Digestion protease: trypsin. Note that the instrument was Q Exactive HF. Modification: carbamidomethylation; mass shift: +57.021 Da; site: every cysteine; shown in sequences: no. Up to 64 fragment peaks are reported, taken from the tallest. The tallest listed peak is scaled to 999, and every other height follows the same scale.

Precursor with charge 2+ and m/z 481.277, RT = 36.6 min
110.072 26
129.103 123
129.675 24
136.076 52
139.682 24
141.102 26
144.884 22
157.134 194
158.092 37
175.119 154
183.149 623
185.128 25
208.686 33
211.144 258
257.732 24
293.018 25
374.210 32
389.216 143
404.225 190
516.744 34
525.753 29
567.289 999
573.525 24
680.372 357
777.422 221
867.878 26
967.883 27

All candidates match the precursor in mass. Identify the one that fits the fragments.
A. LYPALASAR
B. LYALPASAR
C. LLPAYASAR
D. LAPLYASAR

It's D: LAPLYASAR.

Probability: 99%
Identified fragments: 136.076 [immonium Y], 157.134 [a2], 158.092 [y1-NH3], 175.119 [y1], 183.149 [internal PL-CO], 185.128 [b2], 211.144 [internal PL], 374.210 [internal PLY], 389.216 [y7 2+], 404.225 [y4], 567.289 [y5], 680.372 [y6], 777.422 [y7]